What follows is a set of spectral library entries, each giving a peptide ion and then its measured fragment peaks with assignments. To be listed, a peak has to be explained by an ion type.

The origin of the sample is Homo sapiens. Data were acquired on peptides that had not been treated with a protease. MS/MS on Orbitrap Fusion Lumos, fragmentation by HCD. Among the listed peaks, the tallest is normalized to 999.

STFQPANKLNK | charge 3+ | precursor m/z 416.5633
120.081 574 imm F
129.102 221 y1-H2O
130.086 47 y1-NH3
141.102 31 int PA-CO
147.113 64 y1
161.092 269 a2
169.097 37 int PA
171.076 48 b2-H2O
189.087 168 b2
221.128 142 int TF-CO
226.119 63 int QP
231.113 59 int TF-H2O
243.145 65 y2-H2O
244.129 26 y2-NH3
248.139 25 int FQ-CO
249.123 38 int TF
261.156 88 y2
276.134 274 int FQ
283.140 54 int PAN
297.156 22 int QPA
314.182 15 int ANK
318.145 47 b3-H2O
344.211 16 y6++
356.230 32 y3-H2O
374.240 68 y3
377.182 12 int TFQ
384.225 60 y7-NH3++
392.737 339 y7++
410.557 13 precursor-H2O+++
411.235 158 int PANK
427.267 15 int ANKL
446.203 66 b4-H2O
448.255 223 y8-NH3++
470.271 13 int NKLN
502.335 58 y4
524.319 134 int PANKL
530.302 19 y9++
599.352 31 y5-NH3
616.379 116 y5
638.362 80 int PANKLN
670.389 28 y6-NH3
687.415 125 y6
767.443 90 y7-NH3
784.468 999 y7
895.502 58 y8-NH3
How sure: 0.99